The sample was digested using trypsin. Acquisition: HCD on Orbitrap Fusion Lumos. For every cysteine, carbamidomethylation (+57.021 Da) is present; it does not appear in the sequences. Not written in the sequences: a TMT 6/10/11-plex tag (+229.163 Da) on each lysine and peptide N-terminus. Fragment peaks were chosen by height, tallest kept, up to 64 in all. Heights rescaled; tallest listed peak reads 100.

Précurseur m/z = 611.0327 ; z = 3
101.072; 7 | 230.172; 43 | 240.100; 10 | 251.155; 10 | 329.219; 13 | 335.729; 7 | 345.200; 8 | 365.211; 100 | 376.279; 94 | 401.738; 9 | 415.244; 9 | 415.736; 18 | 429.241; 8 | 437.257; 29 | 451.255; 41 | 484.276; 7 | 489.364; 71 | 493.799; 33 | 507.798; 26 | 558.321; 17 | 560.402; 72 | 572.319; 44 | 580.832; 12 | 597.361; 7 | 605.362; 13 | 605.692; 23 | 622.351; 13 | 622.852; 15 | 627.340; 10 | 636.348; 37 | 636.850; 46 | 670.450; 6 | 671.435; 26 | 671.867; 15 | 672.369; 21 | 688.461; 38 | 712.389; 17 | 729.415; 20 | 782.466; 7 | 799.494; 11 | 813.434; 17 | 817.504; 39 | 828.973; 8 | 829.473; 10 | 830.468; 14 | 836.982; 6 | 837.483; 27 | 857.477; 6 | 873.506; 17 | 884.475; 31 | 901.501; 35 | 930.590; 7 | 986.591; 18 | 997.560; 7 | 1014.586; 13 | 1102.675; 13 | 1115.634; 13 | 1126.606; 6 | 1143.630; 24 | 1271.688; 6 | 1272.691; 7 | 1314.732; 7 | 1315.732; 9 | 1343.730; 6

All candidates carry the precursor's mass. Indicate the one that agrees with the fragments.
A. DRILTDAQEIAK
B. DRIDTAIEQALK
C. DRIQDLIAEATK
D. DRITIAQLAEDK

Option B: DRIDTAIEQALK. b and y ions with a match: 9 for A, 22 for B, 5 for C and 3 for D.

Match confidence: very high
Peak identities:
mz,ion
365.211,b4++
376.279,y1
560.402,y3
489.364,y2
636.850,b9++ 13C
572.319,b8++
230.172,whole tag
451.255,b6++
817.504,y5
688.461,y4
636.348,b9++
901.501,b6
884.475,b6-NH3
671.435,y4-NH3
507.798,b7++
1143.630,b8
605.692,precursor-NH3+++ 13C
672.369,b10++ 13C
729.415,b4
986.591,a7
415.736,b5++
712.389,b4-NH3
813.434,b5-NH3
873.506,a6
671.867,b10++
830.468,b5
1014.586,b7
605.362,precursor-NH3+++
1115.634,a8
1102.675,y8
799.494,y5-H2O
251.155,b2++
627.340,b9-H2O++
345.200,b1
101.072,Imm-Q
930.590,y6
997.560,b7-NH3
1272.691,b9 13C
597.361,b3-NH3
484.276,b2-NH3
1271.688,b9
1126.606,b8-NH3
670.450,y4-H2O